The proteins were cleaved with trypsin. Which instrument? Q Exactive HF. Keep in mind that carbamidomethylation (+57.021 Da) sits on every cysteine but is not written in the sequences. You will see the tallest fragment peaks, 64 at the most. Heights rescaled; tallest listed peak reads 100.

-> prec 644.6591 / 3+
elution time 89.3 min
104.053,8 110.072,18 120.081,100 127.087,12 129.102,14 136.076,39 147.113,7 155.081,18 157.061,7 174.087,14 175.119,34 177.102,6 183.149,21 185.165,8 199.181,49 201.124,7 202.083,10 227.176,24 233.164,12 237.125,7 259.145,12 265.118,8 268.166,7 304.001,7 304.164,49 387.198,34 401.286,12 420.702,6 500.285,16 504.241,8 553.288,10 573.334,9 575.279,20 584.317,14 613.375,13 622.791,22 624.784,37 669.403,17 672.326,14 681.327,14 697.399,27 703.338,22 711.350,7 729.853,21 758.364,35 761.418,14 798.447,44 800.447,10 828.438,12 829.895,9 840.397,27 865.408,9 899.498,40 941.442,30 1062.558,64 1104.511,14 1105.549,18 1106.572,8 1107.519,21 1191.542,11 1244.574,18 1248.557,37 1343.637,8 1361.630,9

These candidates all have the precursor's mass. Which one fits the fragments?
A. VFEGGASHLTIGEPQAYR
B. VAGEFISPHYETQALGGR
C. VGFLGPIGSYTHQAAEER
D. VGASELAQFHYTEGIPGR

Answer: C
b and y ions matched in the spectrum: 1 for A, 2 for B, 15 for C and 1 for D.

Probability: 0.99
Peak annotations:
imm H: 110.072
imm F: 120.081
int(GP-CO): 127.087
a2: 129.102
imm Y: 136.076
int(GP): 155.081
y1: 175.119
int(YT-CO): 237.125
int(YT): 265.118
int(LGP): 268.166
b3: 304.164
y7++: 420.702
y4: 504.241
y5: 575.279
y11++: 624.784
y12-H2O++: 672.326
y12++: 681.327
y6: 703.338
y13++: 729.853
y14++: 758.364
y7: 840.397
y8: 941.442
y9: 1104.511
y10: 1191.542
y11: 1248.557
y12-H2O: 1343.637
Further peaks fit a co-eluting peptide: LIYTGQIIPDR (2+), giving b2 227.176, y3 387.198, y4 500.285, y7 798.447, y8 899.498, y9 1062.558